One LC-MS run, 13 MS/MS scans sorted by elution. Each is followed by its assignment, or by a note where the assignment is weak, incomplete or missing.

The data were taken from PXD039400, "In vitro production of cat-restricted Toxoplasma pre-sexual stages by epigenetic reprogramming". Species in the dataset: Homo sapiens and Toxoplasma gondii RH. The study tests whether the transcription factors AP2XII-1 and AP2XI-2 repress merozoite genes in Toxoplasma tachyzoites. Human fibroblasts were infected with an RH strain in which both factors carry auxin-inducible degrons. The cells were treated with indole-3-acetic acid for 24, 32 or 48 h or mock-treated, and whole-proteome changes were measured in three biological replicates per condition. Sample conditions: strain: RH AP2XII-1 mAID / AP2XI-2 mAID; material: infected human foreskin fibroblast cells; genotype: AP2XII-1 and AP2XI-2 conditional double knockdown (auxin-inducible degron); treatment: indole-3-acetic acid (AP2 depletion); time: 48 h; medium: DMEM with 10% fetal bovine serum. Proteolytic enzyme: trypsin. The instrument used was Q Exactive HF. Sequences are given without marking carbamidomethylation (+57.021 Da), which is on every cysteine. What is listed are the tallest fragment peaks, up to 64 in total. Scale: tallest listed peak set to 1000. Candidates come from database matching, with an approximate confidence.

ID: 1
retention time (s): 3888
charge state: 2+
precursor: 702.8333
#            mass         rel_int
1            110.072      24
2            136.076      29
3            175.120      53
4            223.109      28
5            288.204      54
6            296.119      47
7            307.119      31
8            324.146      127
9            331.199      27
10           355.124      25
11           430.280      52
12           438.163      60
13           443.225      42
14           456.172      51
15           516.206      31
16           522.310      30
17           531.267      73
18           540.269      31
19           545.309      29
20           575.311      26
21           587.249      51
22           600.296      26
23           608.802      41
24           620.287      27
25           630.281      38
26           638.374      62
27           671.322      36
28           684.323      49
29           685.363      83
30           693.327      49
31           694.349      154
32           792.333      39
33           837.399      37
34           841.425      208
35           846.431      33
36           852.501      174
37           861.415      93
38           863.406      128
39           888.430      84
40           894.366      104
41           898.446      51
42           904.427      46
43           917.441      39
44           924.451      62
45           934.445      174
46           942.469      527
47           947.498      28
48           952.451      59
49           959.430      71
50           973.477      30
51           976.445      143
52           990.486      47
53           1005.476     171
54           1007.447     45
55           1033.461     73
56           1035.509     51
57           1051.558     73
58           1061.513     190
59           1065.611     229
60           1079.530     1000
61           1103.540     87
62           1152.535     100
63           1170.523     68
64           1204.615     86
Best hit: SYFAACQSVVDR via the M+2 peak (85%)
Calculated monoisotopic mass: 1401.6347 Da | Matched intensity: 14% | From protein: Putative eukaryotic initiation factor-2B, epsilon subunit (BN1205_020170, A0A125YIS6) | Residues whose order the peaks leave open: S1-Y2, C6-Q7, S8-D11
Peak identities:
934.445: y8
1005.476: y9
863.406: y7
1152.535: y10
685.363: y6-H2O
175.120: y1
136.076: imm. Y
223.109: a2
575.311: y5

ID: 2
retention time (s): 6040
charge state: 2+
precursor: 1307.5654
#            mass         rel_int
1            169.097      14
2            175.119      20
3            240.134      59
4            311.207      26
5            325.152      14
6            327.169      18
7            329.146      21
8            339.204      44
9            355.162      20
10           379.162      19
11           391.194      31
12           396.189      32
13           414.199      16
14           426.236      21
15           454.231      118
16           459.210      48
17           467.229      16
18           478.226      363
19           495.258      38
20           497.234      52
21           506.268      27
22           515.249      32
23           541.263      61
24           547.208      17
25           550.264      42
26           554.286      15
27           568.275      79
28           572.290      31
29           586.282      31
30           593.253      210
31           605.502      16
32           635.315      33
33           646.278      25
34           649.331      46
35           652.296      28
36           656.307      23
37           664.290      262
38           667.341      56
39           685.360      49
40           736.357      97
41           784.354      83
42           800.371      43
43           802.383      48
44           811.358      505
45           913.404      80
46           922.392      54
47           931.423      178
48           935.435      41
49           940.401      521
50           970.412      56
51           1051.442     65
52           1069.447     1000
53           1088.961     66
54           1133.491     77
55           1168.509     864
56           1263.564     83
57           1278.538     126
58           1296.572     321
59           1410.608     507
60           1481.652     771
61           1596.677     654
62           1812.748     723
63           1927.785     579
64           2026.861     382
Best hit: ATSSPAAVDSEDANQVEEFADSSER via the M+2 peak (99%)
Calculated monoisotopic mass: 2611.1158 Da | Matched intensity: 86% | From protein: peptidylprolyl isomerase (BN1205_069130, B9Q8G1) | Residues whose order the peaks leave open: A1-S4, P5-A6, S10-E11, S23-E24
Peak identities:
1069.447: y9
1168.509: y10
1481.652: y13
1812.748: y16
1596.677: y14
1927.785: y17
940.401: y8
1410.608: y12
811.358: y7
2026.861: y18
478.226: y4
1296.572: y11
664.290: y6
593.253: y5
454.231: PAAVD internal
568.275: b7-H2O
1133.491: y21++
1051.442: y9-H2O
541.263: PAAVDS internal
240.134: PAA internal
667.341: b8-H2O
922.392: y8-H2O
497.234: b6-H2O
685.360: b8
339.204: PAAV internal
800.371: b9
515.249: b6
391.194: y3
586.282: b7
646.278: y6-H2O
329.146: b4-H2O
175.119: y1
327.169: SPAA internal
169.097: PA internal

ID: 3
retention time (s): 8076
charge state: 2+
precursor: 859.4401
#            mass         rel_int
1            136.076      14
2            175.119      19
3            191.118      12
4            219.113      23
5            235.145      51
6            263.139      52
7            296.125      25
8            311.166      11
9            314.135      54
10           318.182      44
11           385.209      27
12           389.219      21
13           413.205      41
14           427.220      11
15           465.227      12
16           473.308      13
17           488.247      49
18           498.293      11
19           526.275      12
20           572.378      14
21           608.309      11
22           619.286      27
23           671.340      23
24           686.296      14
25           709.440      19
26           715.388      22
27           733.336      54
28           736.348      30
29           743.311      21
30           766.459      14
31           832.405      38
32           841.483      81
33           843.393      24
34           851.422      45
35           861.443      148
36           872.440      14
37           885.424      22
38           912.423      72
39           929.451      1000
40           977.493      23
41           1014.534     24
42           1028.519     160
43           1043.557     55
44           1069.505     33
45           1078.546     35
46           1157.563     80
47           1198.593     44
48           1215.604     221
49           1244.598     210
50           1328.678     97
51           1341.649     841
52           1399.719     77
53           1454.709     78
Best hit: YVLPSEVPVNMPTDR via the M+1 peak (99%)
Calculated monoisotopic mass: 1715.8553 Da | Matched intensity: 67% | From protein: protein-serine/threonine phosphatase (BN1205_027590, B6KRG7) | Residues whose order the peaks leave open: Y1-V2, P12-D14
Peak identities:
929.451: y8
1341.649: y12
1244.598: y11
1028.519: y9
1157.563: y10
912.423: y8-NH3
733.336: y6
314.135: PSE internal
263.139: b2
235.145: a2
488.247: y4
413.205: PSEV internal
832.405: y7
619.286: y5
296.125: PSE-H2O internal
175.119: y1
136.076: imm. Y
465.227: y8++
427.220: LPSE internal

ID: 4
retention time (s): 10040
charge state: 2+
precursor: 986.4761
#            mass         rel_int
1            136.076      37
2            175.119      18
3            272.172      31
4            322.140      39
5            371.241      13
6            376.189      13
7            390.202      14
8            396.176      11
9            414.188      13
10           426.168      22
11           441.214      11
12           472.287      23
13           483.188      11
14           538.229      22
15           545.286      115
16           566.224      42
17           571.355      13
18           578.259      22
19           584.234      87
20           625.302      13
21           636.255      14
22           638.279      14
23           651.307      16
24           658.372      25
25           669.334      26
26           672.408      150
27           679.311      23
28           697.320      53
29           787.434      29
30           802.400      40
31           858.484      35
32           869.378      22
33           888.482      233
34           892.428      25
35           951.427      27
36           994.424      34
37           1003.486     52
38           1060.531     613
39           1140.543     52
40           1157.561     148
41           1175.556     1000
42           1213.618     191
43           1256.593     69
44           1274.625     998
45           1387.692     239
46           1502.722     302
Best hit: TGYFDIVDGDTDTVTVPR via the M+1 peak (99%)
Calculated monoisotopic mass: 1969.9269 Da | Matched intensity: 83% | From protein: PAN domain-containing protein (BN1205_039290, B6KPA5) | Residues whose order the peaks leave open: T1-Y3, G9-D10
Peak identities:
1175.556: y11
1274.625: y12
1060.531: y10
1502.722: y14
1387.692: y13
888.482: y8
672.408: y6
1157.561: y11-H2O
584.234: b5
697.320: b6
566.224: b5-H2O
322.140: b3
136.076: imm. Y
272.172: y2
787.434: y7
472.287: y4
679.311: b6-H2O
426.168: YFD internal
175.119: y1
376.189: FDI internal
571.355: y5
371.241: y3
483.188: GYFD internal

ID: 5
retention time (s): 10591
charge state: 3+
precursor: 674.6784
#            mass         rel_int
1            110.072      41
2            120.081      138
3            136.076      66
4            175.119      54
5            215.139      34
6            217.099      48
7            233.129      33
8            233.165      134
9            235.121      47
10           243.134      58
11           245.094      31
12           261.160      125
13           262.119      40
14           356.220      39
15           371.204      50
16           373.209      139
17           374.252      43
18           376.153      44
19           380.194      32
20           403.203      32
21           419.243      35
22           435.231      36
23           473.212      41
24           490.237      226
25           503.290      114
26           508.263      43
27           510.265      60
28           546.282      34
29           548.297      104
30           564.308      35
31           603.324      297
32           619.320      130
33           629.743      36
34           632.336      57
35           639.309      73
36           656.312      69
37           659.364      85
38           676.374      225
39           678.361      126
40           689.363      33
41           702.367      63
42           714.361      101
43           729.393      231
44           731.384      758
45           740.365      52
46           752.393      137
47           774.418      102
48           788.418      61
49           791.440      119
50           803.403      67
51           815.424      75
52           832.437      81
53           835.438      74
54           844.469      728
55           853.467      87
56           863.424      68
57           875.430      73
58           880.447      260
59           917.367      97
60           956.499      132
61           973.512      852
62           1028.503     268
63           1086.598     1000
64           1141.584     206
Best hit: FNPALHEALFELEHPEK via the M+1 peak (90%)
Calculated monoisotopic mass: 2020.0054 Da | Matched intensity: 14% | From protein: Co-chaperone GrpE protein (BN1205_081120, B9QES2) | Residues whose order the peaks leave open: F1-N2, P3-A8, F10-E11, P15-K17
Peak identities:
1028.503: y8
1141.584: y9
373.209: y3
120.081: imm. F
752.393: y6
639.309: y5
863.424: y7-H2O
510.265: y4
110.072: imm. H
262.119: b2
245.094: b2-NH3

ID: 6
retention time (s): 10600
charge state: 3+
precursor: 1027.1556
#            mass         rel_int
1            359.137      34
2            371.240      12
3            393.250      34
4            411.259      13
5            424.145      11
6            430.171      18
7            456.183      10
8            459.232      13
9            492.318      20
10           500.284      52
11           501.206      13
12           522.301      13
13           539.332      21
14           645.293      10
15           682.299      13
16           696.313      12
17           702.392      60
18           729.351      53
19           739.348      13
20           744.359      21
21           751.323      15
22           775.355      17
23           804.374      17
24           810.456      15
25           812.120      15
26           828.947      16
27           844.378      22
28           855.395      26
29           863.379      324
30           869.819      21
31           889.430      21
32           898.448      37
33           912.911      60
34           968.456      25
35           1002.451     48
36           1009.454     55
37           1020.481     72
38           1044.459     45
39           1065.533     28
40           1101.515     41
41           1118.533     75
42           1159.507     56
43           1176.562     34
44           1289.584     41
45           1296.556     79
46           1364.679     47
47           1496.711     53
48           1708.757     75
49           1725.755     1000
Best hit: GWDAAGGVEPVITVPQGFHDAEDNDEPVR via the M+2 peak (90%)
Calculated monoisotopic mass: 3076.4163 Da | Matched intensity: 68% | From protein: PWI domain-containing protein (BN1205_095260, A0A125YVB5) | Residues whose order the peaks leave open: G1-D3, G6-T13, P15-F18, A21-E22, N24-D25, P27-R29
Peak identities:
1725.755: y15
863.379: y15++
1296.556: y11
1020.481: p-H2O+++
912.911: y16++
1159.507: y10
729.351: y6
500.284: y4
1044.459: y9
1289.584: b25++
359.137: b3
844.378: y7
430.171: b4
501.206: b5
682.299: PQGFHD internal
411.259: PVIT internal
371.240: y3
696.313: b8-H2O

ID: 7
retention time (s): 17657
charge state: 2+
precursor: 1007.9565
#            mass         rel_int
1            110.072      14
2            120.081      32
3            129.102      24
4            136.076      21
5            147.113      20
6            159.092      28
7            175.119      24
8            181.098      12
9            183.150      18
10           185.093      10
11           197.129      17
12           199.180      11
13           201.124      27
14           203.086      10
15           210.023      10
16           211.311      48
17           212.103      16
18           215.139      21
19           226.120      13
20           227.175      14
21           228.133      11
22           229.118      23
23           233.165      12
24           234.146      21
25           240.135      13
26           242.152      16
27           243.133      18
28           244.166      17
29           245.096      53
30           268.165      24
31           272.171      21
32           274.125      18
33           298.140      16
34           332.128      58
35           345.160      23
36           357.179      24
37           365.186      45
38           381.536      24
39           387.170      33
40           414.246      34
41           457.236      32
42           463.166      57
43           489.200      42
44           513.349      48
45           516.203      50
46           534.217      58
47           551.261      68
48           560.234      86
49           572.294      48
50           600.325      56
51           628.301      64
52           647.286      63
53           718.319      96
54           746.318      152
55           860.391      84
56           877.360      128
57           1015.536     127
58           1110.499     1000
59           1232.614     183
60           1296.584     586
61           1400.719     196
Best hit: ALPMSM[Oxidation]AWPDFEAWMSK via the M+1 peak (45%) or ALPM[Oxidation]SMAWPDFEAWMSK via the M+1 peak (35%)
Peak identities (top candidate):
1110.499: y9
1296.584: y10
746.318: PDFEAW internal
718.319: b7
560.234: PDFEA internal
551.261: y4
647.286: b6
463.166: PMSM[Oxidation] internal
365.186: y3
489.200: PDFE internal
387.170: EAW internal
120.081: imm. F
159.092: imm. W
129.102: y1-H2O
234.146: y2
147.113: y1

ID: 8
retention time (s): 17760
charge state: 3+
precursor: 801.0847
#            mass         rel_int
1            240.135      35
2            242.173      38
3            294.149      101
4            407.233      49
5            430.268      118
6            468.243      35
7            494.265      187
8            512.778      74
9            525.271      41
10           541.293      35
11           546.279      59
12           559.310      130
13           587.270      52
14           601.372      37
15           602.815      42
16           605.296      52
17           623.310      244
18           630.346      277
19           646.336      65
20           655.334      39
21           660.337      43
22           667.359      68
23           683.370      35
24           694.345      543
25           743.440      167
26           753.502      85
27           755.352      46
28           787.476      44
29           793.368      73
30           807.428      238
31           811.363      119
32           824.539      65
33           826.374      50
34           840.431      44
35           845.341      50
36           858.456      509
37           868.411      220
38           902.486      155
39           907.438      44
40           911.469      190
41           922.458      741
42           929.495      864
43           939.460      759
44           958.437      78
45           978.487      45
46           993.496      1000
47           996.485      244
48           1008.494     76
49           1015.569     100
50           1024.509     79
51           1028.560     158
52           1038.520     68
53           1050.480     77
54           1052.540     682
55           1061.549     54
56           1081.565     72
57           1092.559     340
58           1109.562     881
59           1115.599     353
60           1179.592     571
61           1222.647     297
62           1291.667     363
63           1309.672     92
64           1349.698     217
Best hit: LKGYTSW[Dioxidation]AIGLSVADLAESIM[Oxidation]K (80%)
Peak identities:
993.496: y9
1109.562: b10
929.495: y9-CH4SO
939.460: b8
922.458: y8
1052.540: b9
1179.592: y11
694.345: y6
858.456: y8-CH4SO
1291.667: b12-H2O
1115.599: y11-CH4SO
1092.559: y10
1222.647: b11
630.346: y6-CH4SO
623.310: y5
807.428: y7
1349.698: y13
911.469: a8
494.265: y4
1028.560: y10-CH4SO
559.310: y5-CH4SO
430.268: y4-CH4SO
294.149: y2
1309.672: b12
1081.565: a10
646.336: b12-H2O++
546.279: b10-H2O++
605.296: y5-H2O
407.233: y3

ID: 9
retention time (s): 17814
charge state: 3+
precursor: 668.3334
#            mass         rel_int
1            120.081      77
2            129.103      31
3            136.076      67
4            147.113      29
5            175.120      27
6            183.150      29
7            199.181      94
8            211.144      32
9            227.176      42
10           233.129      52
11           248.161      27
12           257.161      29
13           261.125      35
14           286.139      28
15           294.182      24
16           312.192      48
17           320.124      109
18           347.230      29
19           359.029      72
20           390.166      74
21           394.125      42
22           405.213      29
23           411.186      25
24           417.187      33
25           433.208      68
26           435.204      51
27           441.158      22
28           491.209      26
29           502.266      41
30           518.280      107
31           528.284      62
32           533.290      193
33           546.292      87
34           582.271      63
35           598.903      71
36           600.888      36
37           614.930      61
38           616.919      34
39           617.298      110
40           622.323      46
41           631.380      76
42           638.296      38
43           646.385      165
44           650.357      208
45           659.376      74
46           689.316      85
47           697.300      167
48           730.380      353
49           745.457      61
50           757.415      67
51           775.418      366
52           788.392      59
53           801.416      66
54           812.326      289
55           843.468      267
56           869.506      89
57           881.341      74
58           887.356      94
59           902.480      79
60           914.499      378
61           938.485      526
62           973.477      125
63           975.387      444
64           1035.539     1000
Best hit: KMELDLLALYDDFCQK via the M+1 peak (99%)
Calculated monoisotopic mass: 2000.9587 Da | Matched intensity: 33% | From protein: Sec7 domain-containing protein (BN1205_023560, B6KJR6) | Residues whose order the peaks leave open: K1-L4, C14-Q15
Peak identities:
975.387: y7
914.499: b8
730.380: b6
812.326: y6
843.468: b7
697.300: y5
617.298: b5
120.081: imm. F
136.076: imm. Y
582.271: y4
435.204: y3
394.125: YDD internal
502.266: b4
129.103: y1-H2O
257.161: y2-H2O
147.113: y1

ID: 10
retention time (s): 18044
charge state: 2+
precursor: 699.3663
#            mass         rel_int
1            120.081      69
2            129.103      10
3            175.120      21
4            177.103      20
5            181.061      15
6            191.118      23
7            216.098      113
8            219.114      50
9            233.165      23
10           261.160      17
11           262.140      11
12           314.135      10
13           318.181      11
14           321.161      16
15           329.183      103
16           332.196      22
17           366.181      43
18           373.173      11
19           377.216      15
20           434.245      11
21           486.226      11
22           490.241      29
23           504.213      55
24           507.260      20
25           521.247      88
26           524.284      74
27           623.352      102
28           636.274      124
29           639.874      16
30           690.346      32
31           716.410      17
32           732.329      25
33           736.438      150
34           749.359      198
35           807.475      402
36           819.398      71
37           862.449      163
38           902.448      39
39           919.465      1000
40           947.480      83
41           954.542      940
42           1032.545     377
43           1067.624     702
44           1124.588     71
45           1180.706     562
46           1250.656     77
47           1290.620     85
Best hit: FAFLGLLDW[Dioxidation]QR (85%)
Calculated monoisotopic mass: 1396.7139 Da | Matched intensity: 37% | Residues whose order the peaks leave open: W9-Q10
Peak identities:
919.465: y7
1032.545: y8
749.359: y5
862.449: y6
636.274: y4
521.247: y3
1250.656: y10
120.081: imm. F
219.114: b2
366.181: b3
732.329: y5-NH3
191.118: a2
332.196: AFL internal
175.120: y1
318.181: FLG internal

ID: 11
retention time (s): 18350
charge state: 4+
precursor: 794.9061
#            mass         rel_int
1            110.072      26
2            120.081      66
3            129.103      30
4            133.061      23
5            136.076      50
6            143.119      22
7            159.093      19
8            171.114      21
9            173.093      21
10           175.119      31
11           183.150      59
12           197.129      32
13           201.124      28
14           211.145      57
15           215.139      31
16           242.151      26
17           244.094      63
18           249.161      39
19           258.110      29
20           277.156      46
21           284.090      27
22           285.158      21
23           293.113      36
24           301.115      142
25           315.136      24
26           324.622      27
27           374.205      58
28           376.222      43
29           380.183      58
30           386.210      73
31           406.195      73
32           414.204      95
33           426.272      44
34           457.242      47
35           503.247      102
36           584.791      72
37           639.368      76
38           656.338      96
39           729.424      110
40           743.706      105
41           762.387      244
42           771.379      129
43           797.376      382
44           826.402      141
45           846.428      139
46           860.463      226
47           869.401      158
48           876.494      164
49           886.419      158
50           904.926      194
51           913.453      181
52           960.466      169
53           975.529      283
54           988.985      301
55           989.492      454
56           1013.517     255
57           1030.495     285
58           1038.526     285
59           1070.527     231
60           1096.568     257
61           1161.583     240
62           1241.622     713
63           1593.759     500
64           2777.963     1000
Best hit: DQGLAPLYELVAVNVHSGELGGGHYFAYAK via the M+1 peak (90%)
Calculated monoisotopic mass: 3174.5774 Da | Matched intensity: 35% | From protein: Ubiquitin carboxyl-terminal hydrolase, putative (BN1205_049480, V4ZCY1) | Residues whose order the peaks leave open: D1-Q2, A5-L10, A12-V15, S17-L20, G21-H24, Y25-K30
Peak identities:
1593.759: y15
989.492: y19++ iso1
797.376: y15++
988.985: y19++
1038.526: y20++
762.387: y6
1070.527: y10
860.463: b16++
301.115: b3
414.204: b4
120.081: imm. F
244.094: b2
136.076: imm. Y
129.103: y1-H2O
201.124: y2-NH3
284.090: b3-NH3
110.072: imm. H
242.151: GLA internal
285.158: AVN internal

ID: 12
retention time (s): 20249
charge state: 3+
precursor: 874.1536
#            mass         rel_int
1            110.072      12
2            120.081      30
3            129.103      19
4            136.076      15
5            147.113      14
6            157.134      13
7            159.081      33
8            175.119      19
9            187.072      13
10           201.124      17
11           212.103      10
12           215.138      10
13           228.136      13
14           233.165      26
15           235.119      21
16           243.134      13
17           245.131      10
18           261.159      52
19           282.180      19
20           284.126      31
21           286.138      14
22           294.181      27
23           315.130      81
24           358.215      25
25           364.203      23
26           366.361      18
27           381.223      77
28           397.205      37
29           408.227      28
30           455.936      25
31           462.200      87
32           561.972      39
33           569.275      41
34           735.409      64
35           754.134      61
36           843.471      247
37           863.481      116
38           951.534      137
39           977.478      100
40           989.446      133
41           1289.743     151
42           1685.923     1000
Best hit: DAQFIFLVPADLVEGLRPGTVPHK via the M+1 peak (90%)
Calculated monoisotopic mass: 2618.4221 Da | Matched intensity: 69% | From protein: SURF1-like protein (BN1205_095250, B6K8I5) | Residues whose order the peaks leave open: D1-A2, I5-V8, P9-L12, V13-R17, P18-V21, P22-H23
Peak identities:
1685.923: y16
843.471: y16++
1289.743: y12
462.200: b4
315.130: b3
381.223: y3
735.409: y7
261.159: FI internal
284.126: PAD internal
120.081: imm. F
408.227: FIF internal
233.165: FI-CO internal
364.203: y3-NH3
235.119: PH internal
129.103: y1-H2O
201.124: TV internal
286.138: VEG internal
147.113: y1
187.072: b2
110.072: imm. H

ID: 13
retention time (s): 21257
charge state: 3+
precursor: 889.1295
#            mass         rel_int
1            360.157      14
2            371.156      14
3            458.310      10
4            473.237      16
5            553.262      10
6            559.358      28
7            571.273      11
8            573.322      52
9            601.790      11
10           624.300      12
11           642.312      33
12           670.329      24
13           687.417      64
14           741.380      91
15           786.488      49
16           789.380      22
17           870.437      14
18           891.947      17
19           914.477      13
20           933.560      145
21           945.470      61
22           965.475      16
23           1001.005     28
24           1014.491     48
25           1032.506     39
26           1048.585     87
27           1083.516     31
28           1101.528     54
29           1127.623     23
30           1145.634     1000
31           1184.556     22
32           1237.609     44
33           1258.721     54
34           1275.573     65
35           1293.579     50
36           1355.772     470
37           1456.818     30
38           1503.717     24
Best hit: VPGTDSLSFVSCGPLPDFVQTLIGR via the M+3 peak (90%)
Calculated monoisotopic mass: 2661.3472 Da | Matched intensity: 73% | From protein: Rhoptry protein 5B (ROP5B, I7B1I2) | Residues whose order the peaks leave open: V1-G13, L22-R25
Peak identities:
1145.634: y10
1355.772: y12
933.560: y8
1048.585: y9
687.417: y6
1258.721: y11
573.322: y10++
786.488: y7
559.358: y5
1127.623: y10-H2O
473.237: LPDF internal
360.157: PDF internal
371.156: PGTD internal
571.273: PGTDSL internal
458.310: y4